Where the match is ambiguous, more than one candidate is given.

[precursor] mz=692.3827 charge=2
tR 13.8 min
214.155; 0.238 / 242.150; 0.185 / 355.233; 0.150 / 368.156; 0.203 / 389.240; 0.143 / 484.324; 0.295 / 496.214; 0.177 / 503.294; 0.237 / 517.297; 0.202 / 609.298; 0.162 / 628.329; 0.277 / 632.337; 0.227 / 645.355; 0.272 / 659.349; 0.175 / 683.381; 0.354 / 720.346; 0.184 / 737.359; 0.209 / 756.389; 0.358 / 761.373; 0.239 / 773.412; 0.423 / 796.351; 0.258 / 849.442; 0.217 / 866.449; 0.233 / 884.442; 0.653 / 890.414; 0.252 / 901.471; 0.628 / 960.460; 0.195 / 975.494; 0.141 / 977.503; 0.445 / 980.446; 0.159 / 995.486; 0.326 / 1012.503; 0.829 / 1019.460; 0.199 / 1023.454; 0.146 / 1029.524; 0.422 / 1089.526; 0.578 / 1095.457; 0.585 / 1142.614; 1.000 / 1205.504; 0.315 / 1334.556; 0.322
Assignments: y3 at 389.24, y4 at 517.30, y5 at 645.36, y6 at 773.41, y7 at 901.47, y8 at 1029.52, y9 at 1142.61, b2 at 242.15, b3 at 355.23, y5-NH3 at 628.33, y6-NH3 at 756.39, y7-NH3 at 884.44, y8-NH3 at 1012.50, a2 at 214.16, parent-H2O^2 at 683.38
Sequences that fit:
#1 QLLQQQQQLEK	99%
Mods: none; Chemical formula: C59H102N18O20; Calculated monoisotopic mass: 1382.7518 Da; Error: -0.7 ppm; Explained intensity: 49%; Bond coverage: 7 of 10; Protein: Uncharacterized protein (PPAR00522_LOCUS6737, A0A7S0UVJ7); Precursor neutral mass: 1382.751 Da; Stretches of unproven order: Q1-L2, L9-K11

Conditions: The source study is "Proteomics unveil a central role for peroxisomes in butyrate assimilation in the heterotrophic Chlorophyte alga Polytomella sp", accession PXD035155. The sample was prepared from Polytomella sp. SAG 198.80. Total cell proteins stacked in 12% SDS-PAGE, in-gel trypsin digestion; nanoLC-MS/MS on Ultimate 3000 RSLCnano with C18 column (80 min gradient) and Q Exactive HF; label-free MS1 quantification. Sample details: strain: SAG 198.80; material: cells; medium: HAP medium with acetate (1 gC/L); time: exponential growth phase. The protease here was trypsin. Instrument used: Q Exactive HF.